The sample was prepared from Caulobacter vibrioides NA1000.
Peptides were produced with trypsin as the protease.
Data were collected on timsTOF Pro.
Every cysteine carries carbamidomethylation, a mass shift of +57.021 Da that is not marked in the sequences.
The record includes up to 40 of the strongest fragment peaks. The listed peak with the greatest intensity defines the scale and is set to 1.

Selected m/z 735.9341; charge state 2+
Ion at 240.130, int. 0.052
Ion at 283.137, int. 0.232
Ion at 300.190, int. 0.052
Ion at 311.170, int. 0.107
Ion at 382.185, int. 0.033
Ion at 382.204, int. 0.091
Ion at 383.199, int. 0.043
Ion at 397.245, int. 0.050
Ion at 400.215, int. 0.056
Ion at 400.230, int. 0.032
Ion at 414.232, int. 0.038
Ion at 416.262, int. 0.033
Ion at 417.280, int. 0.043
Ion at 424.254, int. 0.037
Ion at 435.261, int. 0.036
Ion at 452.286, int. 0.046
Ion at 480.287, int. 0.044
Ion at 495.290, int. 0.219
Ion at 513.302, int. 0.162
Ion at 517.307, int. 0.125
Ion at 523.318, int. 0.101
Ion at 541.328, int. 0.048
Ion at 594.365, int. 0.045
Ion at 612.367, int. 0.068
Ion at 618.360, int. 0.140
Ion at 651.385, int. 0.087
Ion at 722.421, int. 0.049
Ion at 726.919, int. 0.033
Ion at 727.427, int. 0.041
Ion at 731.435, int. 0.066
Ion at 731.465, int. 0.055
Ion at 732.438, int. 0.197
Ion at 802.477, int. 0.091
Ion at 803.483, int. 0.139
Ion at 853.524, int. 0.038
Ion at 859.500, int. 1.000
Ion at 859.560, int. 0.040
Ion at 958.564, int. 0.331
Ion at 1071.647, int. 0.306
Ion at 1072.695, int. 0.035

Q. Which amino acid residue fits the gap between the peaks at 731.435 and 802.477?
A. The match is alanine (A): gap 71.042, residue mass 71.037.

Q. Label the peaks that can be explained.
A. y4 (416.262); y5 (517.307); y6 (618.360); y7 (731.435); y8 (802.477); y9 (859.500); y10 (958.564); y11 (1071.647); b5 (400.215); b6 (513.302); b7 (612.367); b10 (853.524); b4-H2O (283.137); b5-H2O (382.204); b6-H2O (495.290); b7-H2O (594.365); b8-H2O (651.385); b9-H2O (722.421); precursor-H2O^2+ (726.919); precursor-NH3^2+ (727.427); int. SVL (300.190)

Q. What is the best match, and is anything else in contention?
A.
1) AAASVLVGALTTAVAR	confident, 99%

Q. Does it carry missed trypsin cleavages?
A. Zero.

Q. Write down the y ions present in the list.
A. y4, y5, y6, y7, y8, y9, y10 and y11.